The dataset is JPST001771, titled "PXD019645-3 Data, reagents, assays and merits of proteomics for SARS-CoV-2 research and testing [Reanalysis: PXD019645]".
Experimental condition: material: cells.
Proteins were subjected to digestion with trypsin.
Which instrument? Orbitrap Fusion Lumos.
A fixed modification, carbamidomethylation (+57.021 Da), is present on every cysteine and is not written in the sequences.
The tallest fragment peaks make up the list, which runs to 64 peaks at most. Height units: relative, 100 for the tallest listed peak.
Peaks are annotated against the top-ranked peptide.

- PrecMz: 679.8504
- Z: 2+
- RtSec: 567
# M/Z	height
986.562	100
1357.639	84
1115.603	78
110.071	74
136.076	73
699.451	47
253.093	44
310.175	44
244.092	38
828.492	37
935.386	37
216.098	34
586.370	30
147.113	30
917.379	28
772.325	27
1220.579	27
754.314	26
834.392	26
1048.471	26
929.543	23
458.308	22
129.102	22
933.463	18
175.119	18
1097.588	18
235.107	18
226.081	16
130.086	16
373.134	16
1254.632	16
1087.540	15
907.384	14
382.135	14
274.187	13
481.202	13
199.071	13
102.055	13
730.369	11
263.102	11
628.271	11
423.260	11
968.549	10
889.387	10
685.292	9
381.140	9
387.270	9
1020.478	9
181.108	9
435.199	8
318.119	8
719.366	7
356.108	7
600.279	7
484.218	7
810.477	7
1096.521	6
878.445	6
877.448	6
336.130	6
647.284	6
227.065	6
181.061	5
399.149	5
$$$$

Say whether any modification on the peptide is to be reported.
Negative.

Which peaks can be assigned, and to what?
y1 +R	175.119
y2 +V	274.187
y3 +I	387.270
y4 +A	458.308
y5 +Q	586.370
y6 +L	699.451
y7 +E	828.492
y8 +T	929.543
y9 +G	986.562
y10 +E	1115.603
b2 +NE	244.092
b3 +E	373.134
y7-H2O	810.477
y9-H2O	968.549
y10-H2O	1097.588
b2-H2O	226.081
b2-NH3	227.065
b3-NH3	356.108
a2	216.098
Imm-E	102.055

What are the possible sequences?
  NEEGTELQAIVR	high